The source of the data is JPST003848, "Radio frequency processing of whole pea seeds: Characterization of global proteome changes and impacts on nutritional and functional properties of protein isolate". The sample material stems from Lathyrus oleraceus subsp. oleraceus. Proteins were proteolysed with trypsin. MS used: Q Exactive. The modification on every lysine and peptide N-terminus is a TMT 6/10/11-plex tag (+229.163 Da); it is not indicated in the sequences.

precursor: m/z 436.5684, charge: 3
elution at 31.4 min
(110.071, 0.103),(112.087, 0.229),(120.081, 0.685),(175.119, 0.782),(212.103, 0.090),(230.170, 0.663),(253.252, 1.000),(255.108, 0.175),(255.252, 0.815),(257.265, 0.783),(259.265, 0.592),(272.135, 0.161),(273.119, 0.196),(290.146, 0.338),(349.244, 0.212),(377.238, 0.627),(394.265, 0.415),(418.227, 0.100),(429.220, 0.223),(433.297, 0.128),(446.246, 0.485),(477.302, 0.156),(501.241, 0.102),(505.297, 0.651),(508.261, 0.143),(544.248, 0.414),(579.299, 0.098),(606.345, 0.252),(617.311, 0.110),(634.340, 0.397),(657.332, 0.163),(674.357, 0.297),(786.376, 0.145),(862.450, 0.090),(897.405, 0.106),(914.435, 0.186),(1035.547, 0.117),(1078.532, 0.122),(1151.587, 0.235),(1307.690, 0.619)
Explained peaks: {"R-17 immonium": 112.087, "F immonium": 120.081, "y1": 175.119, "intact tag": 230.170, "y2-18": 272.135, "y2-17": 273.119, "y2": 290.146, "a1": 349.244, "b1": 377.238, "y3-17": 429.220, "y3": 446.246, "a2": 477.302, "b2": 505.297, "y4-17": 544.248, "a3": 606.345, "b3-17": 617.311, "b3": 634.340, "y5-17": 657.332, "y5": 674.357, "y6-17": 786.376, "b5": 862.450, "y7-17": 914.435, "parent": 1307.690}
Proposed peptide: FQELDRDR, probability 0.99
Mods: only the fixed ones
Calculated mass: 1306.6833 Da
Precursor mass error: +0.1 ppm
Source protein: EF-hand domain-containing protein (KIW84_074077, A0A9D4VT33)
Protein positions: 35-42